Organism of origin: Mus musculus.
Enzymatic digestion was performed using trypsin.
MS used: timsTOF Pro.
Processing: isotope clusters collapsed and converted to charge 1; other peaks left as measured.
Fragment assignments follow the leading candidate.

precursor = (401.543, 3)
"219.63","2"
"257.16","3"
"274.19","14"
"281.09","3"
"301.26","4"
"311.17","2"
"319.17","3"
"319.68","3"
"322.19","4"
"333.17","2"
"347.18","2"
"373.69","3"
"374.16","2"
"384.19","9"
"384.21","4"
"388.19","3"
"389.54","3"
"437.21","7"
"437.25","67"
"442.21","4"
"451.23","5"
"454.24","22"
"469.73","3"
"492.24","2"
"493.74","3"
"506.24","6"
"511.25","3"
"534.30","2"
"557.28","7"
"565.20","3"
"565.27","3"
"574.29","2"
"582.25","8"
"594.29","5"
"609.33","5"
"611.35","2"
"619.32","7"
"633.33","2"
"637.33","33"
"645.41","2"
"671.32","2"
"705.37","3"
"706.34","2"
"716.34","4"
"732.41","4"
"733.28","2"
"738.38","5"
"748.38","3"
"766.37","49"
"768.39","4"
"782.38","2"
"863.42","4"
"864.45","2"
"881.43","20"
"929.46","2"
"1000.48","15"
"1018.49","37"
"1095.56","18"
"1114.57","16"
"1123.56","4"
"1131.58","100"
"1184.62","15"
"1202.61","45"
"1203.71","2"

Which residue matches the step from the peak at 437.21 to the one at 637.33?
Spacing 200.12 -> lysine (K) with lactylation, residue mass 200.12.

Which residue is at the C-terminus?
It is arginine (R).

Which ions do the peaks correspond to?
y2-NH3 = 257.16 | y2 = 274.19 | b5²⁺ = 319.17 | b3 = 322.19 | b4 = 437.21 | y3 = 437.25 | b8-NH3²⁺ = 506.24 | y8-H2O²⁺ = 557.28 | internal HDK(lac)E = 582.25 | a5 = 609.33 | b5-H2O = 619.32 | b5 = 637.33 | a6 = 738.38 | b6 = 766.37 | y6-H2O = 863.42 | y6 = 881.43 | y7-H2O = 1000.48 | y7 = 1018.49 | y8 = 1131.58 | precursor = 1202.61

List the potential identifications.
AIHDK(lac)EYVR (confidence 0.90)

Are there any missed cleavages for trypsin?
There are none.

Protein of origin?
Alpha-aminoadipic semialdehyde synthase, mitochondrial (Aass, Q99K67), residues 66 to 74.